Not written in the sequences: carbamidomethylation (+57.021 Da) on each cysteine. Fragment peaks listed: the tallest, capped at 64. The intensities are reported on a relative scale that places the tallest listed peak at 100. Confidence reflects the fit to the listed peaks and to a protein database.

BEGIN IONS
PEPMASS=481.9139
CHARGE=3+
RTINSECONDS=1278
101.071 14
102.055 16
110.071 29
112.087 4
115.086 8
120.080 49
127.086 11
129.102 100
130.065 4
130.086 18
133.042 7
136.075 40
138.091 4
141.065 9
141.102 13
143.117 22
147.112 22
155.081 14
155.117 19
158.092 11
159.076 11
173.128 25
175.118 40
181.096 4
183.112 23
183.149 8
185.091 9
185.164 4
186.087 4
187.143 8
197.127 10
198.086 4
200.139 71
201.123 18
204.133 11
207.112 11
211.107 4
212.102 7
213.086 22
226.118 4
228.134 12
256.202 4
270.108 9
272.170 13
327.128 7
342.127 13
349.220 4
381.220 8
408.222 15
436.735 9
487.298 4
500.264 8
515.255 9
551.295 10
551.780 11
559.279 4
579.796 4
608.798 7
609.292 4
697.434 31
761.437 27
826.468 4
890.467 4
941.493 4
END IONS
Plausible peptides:
#1 NLGGPDEPLTM(+15.99)RK [0.99]
Modifications: oxidation on M11 | Elemental formula: C60H102N18O21S | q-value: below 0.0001 | Source protein: Divinyl chlorophyllide a 8-vinyl-reductase, chloroplastic (PHATRDRAFT_30690, B7GC47) | Residues: 258-270 | Neutral mass: 1442.720 Da | Order not shown by the fragments: N1-L2, P5-D6, P8-L9, T10-R12
What each peak is:
y1+ 147.112
y4+ 551.295
y6+ 761.437
y6++ 381.220
y7+ 890.467
y9++ 551.780
y11++ 608.798
b2+ 228.134
y1-H2O+ 129.102
y1-NH3+ 130.086
y4-CH4SO+ 487.298
y6-CH4SO+ 697.434
y6-CH4SO++ 349.220
y7-H2O++ 436.735
b2-NH3+ 211.107
a2+ 200.139
internal GGP 212.102
internal GPD 270.108
internal GGPD 327.128
internal PDE 342.127
immonium E 102.055
immonium R-NH3 112.087

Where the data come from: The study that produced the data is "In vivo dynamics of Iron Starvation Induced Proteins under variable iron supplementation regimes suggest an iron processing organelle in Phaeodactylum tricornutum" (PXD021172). The sample originates from Phaeodactylum tricornutum. The sample: material: cells. Enzyme used for proteolysis: trypsin. Instrument used: Q Exactive Plus.